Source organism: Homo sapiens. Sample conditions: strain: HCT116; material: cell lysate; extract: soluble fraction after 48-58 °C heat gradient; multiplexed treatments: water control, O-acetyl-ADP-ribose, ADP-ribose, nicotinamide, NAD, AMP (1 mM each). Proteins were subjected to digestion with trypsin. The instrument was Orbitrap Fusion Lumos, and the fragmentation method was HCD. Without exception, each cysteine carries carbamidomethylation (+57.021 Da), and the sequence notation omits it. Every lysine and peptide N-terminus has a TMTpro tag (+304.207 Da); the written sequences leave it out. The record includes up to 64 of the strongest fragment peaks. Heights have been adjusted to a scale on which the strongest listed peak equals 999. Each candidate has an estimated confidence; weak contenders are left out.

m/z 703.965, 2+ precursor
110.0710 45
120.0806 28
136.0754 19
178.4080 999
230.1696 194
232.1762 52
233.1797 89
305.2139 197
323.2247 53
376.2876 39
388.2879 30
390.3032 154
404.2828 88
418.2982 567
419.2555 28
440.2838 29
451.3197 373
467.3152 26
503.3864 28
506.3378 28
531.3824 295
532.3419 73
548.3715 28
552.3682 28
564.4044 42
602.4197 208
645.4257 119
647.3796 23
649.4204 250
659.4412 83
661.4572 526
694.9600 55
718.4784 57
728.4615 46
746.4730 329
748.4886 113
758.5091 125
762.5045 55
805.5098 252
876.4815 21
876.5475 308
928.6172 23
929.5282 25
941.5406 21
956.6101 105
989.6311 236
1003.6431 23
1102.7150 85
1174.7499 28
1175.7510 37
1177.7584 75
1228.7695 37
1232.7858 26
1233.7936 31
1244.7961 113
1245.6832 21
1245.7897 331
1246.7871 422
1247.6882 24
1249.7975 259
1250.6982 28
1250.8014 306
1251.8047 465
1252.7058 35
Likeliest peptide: ILQVTPK
Probability: 0.30
Other candidates: IIQVTPK (prob. 0.30); LLQVTPK (prob. 0.30)
The I/L forms fit the peaks equally well.
Observed mass: 1405.915 Da
Ions assigned for the leading candidate: {"418.2982": "b1", "451.3197": "y1", "876.5475": "y5", "531.3824": "b2", "649.4204": "y3", "989.6311": "y6", "305.2139": "cleaved tag", "390.3032": "a1", "758.5091": "b4", "748.4886": "y4", "956.6101": "b6", "659.4412": "b3", "694.9600": "parent-H2O++", "503.3864": "a2", "548.3715": "y2", "928.6172": "a6"}
Probably co-isolated: INLTPLK, charge 2, m/z 703.96; its peaks: b2 532.3419, y2 564.4044, b3 645.4257, y3 661.4572, b4 746.4730, y4 762.5045